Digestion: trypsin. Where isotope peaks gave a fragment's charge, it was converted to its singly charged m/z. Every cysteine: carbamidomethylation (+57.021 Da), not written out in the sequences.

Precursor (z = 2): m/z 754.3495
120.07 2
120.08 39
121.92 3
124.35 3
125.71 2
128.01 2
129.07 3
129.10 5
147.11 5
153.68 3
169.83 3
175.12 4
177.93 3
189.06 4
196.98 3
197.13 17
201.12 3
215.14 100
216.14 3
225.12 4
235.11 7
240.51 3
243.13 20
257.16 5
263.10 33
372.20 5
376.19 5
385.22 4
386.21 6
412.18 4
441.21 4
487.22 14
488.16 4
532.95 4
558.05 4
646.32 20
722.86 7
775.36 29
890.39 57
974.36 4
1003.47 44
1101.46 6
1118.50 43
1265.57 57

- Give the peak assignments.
  147.11 (y(1) +K), 646.32 (y(5)), 775.36 (y(6) +E), 890.39 (y(7) +D), 1003.47 (y(8) +L), 1118.50 (y(9) +D), 1265.57 (y(10) +F), 243.13 (b(2) +EI), 129.10 (y(1)-H2O), 257.16 (y(2)-H2O), 385.22 (y(3)-H2O), 386.21 (y(3)-NH3), 1101.46 (y(9)-NH3), 225.12 (b(2)-H2O), 372.20 (b(3)-H2O), 487.22 (b(4)-H2O), 215.14 (a(2)), 235.11 (FD-CO internal), 263.10 (FD internal), 376.19 (IFD internal), 488.16 (DENE internal), 120.08 (immonium F)

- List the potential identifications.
  EIFDLDENEQQK (prob. 99%)

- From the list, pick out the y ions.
  y1, y5, y6, y7, y8, y9 and y10.